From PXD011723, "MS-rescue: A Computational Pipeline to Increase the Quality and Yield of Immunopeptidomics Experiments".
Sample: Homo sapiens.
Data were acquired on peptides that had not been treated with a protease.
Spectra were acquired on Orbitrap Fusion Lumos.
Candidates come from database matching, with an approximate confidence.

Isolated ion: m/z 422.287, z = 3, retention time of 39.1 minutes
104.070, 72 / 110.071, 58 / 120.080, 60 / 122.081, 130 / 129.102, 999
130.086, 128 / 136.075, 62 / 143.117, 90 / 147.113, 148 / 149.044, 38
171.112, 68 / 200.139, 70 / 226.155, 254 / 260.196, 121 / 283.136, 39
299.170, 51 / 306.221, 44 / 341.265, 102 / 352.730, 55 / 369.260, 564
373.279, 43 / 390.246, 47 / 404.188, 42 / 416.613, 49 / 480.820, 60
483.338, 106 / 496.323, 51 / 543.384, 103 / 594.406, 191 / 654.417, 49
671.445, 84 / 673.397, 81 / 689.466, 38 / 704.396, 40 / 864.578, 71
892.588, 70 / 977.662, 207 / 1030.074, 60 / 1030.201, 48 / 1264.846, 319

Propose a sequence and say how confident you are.
RVLPKQGILLK
Chance of being right: 99%

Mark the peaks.
ion	m/z
y_1 +K	147.113
y_2 +L	260.196
y_3 +L	373.279
y_5 +GI	543.384
y_6 +Q	671.445
b_3 +RVL	369.260
b_5 +PK	594.406
b_7++ +QG	390.246
y_1-H2O	129.102
y_1-NH3	130.086
y_6-NH3	654.417
b_2-NH3++	120.080
b_6-H2O++	352.730
a_3	341.265
parent-NH3+++	416.613
parent	1264.846
internal QGI	299.170

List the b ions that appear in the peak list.
b3, b5 and b7.

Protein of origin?
Vezatin (VEZT, Q9HBM0), residues 52 to 62.

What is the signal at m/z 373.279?
The annotation at m/z 373.279 is y_3, which stands for the last 3 residues (LLK), charge 1+.